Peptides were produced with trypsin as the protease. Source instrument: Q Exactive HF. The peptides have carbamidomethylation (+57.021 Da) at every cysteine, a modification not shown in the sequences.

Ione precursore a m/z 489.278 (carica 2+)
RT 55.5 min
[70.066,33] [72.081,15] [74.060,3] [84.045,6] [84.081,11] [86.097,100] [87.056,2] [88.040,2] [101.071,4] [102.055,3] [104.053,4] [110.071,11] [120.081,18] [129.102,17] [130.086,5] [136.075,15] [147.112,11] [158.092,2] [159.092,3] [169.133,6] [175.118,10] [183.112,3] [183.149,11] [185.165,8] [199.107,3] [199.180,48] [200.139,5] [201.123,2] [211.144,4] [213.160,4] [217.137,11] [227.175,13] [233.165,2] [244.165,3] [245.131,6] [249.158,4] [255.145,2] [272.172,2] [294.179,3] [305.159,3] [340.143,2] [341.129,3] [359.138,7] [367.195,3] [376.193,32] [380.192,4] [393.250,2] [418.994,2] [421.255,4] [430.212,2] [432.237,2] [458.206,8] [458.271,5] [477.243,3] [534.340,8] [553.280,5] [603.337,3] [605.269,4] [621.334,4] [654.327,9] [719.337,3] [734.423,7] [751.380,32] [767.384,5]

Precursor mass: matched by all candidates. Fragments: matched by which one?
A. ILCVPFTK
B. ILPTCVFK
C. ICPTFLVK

Candidate B.

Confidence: secure
Labelled peaks:
70.066  imm(P)
72.081  imm(V)
74.060  imm(T)
84.081  imm(K-NH3)
86.097  imm(L/I)
120.081  imm(F)
129.102  y1-H2O
130.086  y1-NH3
147.112  y1
183.149  int LP-CO
199.107  int PT
199.180  a2
211.144  int LP
227.175  b2
294.179  y2
341.129  int PTC-H2O
359.138  int PTC
376.193  y6^2
393.250  y3
458.206  int PTCV
553.280  y4
654.327  y5
751.380  y6